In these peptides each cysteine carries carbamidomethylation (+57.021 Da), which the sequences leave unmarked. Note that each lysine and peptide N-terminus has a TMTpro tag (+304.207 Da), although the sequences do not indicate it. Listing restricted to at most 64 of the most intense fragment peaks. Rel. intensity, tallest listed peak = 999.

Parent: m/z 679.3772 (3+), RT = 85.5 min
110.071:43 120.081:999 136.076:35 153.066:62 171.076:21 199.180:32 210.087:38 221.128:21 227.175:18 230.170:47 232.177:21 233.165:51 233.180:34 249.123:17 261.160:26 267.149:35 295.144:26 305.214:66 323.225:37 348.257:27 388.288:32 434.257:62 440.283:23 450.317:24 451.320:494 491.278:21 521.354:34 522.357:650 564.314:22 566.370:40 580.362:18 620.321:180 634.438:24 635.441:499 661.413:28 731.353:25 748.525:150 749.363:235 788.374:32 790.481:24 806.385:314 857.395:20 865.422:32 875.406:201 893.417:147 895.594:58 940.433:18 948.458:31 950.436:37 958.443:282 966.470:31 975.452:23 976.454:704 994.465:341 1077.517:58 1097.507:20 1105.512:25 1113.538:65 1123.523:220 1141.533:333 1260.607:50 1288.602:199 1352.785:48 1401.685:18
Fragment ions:
y1 +K 451.320
y2 +A 522.357
y3 +L 635.441
y4 +I 748.525
y5 +F 895.594
b1 +E 434.257
b2 +G 491.278
b3 +E 620.321
b4 +E 749.363
b5 +G 806.385
b6 +S 893.417
b7 +T 994.465
b8 +F 1141.533
b9 +F 1288.602
b10 +I 1401.685
b4-H2O 731.353
b5-H2O 788.374
b6-H2O 875.406
b7-H2O 976.454
b8-H2O 1123.523
a6 865.422
a7 966.470
a8 1113.538
a9 1260.607
internal IL-CO 199.180
internal TF-CO 221.128
internal IL 227.175
internal FI-CO 233.165
internal TF 249.123
internal FI 261.160
internal FF-CO 267.149
internal FF 295.144
imm. F 120.081
intact tag 305.214
Potential peptides:
- EGEEGSTFFILAK 0.99
Modifications: only the fixed ones
Elemental formula: C81[13C]14H148N16[15N]4O28
Error: -1.2 ppm
Protein: cGMP-dependent protein kinase 2 (Prkg2, Q64595)
Species: Rattus norvegicus
Order not fixed by the main ion series: none

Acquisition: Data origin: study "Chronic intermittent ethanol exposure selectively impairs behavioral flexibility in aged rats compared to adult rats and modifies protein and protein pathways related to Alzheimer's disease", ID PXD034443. Species of origin: Rattus norvegicus. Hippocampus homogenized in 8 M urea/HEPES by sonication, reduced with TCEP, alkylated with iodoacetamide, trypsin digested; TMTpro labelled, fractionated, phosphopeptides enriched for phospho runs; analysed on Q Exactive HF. Sample details: material: hippocampus; time: aged (70 weeks old at start); tmt mix: ethanol gavage and water gavage rats; fraction: 3. Proteins were proteolysed with trypsin. The data come from Q Exactive HF.